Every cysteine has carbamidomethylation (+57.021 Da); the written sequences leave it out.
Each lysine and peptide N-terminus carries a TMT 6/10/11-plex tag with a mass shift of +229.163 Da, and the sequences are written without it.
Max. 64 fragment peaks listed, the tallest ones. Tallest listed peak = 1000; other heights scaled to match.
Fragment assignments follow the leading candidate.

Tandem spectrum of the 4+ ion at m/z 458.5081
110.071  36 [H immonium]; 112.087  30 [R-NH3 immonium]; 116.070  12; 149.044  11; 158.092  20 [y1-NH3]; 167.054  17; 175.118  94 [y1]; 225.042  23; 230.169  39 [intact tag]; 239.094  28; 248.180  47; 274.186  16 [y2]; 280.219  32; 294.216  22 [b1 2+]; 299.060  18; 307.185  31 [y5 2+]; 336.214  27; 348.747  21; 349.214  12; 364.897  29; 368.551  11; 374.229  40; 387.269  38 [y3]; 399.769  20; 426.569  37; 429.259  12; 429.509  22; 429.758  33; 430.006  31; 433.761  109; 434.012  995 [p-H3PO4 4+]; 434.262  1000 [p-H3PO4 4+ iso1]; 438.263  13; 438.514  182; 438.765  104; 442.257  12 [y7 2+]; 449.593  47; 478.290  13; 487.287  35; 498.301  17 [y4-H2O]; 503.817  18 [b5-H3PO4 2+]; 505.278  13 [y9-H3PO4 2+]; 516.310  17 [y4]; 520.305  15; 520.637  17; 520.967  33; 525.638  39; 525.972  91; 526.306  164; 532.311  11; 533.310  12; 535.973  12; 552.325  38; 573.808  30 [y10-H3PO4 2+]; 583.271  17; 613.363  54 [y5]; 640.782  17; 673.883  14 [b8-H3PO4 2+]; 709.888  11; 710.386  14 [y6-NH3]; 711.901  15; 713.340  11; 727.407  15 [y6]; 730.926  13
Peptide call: KHGS[Phospho]RNPELVR
Confidence: very high, 99%
Modified residues: phosphorylation on S4
Formula: C70[13C]8H134N23[15N]2O23P
Calculated monoisotopic mass: 1830.0031 Da
Error: +0.1 ppm
Intensity explained: 63%
Species: Danio rerio

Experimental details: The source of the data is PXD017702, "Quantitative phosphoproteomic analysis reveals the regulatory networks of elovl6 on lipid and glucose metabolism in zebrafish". Source species: Danio rerio. Sample conditions: material: liver; extract: IMAC phosphopeptide enrichment; tmt mix: wild type and elovl6 knockout livers. For digestion, trypsin was used. Fragmentation by HCD; spectra measured on Q Exactive Plus.